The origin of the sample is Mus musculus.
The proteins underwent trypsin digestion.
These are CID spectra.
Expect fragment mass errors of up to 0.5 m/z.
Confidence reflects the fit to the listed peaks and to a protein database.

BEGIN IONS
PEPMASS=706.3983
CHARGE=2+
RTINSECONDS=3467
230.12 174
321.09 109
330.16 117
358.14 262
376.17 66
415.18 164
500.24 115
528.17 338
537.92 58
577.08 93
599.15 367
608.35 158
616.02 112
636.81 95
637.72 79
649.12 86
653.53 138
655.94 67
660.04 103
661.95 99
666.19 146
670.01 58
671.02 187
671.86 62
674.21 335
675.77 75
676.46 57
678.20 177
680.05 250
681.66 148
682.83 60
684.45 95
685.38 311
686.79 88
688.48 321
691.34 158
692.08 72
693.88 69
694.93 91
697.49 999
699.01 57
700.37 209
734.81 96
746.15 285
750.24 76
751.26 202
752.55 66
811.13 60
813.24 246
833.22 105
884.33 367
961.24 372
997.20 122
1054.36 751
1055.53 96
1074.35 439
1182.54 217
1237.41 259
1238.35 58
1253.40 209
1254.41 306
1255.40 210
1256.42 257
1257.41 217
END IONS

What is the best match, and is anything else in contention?
(tmt)-QGLAFSQIYR
Certainty: 0.99

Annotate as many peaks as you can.
y5 at 666.19, y6 at 813.24, y7 at 884.33, y8 at 997.20, y9 at 1054.36, b1 at 358.14, b2 at 415.18, b3 at 528.17, b4 at 599.15, b5 at 746.15, b6 at 833.22, b7 at 961.24, b8 at 1074.35, b9 at 1237.41, y5-NH3 at 649.12, a1 at 330.16, a3 at 500.24, parent-H2O++ at 697.49, y9 isotope at 1055.53, b9 isotope at 1238.35

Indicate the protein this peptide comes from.
Nuclear receptor coactivator 2 (Ncoa2, Q61026), residues 329 to 338.

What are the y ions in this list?
y5, y6, y7, y8 and y9.

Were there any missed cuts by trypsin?
No missed sites.